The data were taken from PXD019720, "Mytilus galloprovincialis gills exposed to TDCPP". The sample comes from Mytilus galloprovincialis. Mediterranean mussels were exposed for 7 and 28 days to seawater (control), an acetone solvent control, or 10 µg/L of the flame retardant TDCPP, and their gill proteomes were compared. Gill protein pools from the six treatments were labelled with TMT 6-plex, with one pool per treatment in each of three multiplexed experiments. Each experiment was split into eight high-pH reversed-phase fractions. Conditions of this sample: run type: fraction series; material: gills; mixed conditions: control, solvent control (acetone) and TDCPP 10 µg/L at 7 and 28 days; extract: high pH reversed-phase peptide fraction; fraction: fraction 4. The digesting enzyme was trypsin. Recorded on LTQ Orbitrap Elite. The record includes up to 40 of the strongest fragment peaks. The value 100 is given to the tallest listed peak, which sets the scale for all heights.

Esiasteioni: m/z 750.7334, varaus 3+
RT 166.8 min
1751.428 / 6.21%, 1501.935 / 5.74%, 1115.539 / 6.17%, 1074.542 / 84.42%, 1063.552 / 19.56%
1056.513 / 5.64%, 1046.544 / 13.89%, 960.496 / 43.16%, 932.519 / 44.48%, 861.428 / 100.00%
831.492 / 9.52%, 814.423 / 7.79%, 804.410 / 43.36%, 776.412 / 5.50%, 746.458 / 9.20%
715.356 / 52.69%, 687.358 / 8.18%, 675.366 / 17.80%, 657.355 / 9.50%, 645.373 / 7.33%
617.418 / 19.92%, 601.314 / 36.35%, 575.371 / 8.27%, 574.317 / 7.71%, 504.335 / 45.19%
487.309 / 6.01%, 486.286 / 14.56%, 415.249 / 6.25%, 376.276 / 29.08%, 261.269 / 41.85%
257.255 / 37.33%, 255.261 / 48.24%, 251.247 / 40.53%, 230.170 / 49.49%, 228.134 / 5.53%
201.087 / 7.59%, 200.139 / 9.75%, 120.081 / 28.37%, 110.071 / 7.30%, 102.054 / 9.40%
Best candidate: [TMT6plex]-WASTEGVNIMADEIQK[TMT6plex] [99%]
PTMs: a TMT 6/10/11-plex tag on the N-terminus and a TMT 6/10/11-plex tag on K16
Theoretical neutral mass: 2249.1768 Da
Share of listed intensity explained: 60%
Backbone bonds with an ion: 12 of 15
From protein: Profilin (MGAL_10B057061, A0A8B6CHE6)
Position in protein: 33-48
Organism: Mytilus galloprovincialis
Measured neutral mass: 2249.178 Da
Stretches of unproven order: W1-S3, A11-D12
Peaks accounted for: 861.428 -> b6, 1074.542 -> b8, 230.170 -> intact tag, 504.335 -> y2, 932.519 -> y6, 804.410 -> b5, 960.496 -> b7, 376.276 -> y1, 617.418 -> y3, 1063.552 -> y7, 675.366 -> b4, 1046.544 -> y7-NH3, 200.139 -> int NI-CO, 657.355 -> b4-H2O, 102.054 -> imm E, 746.458 -> y4, 574.317 -> b3, 487.309 -> y2-NH3, 228.134 -> int NI, 776.412 -> a5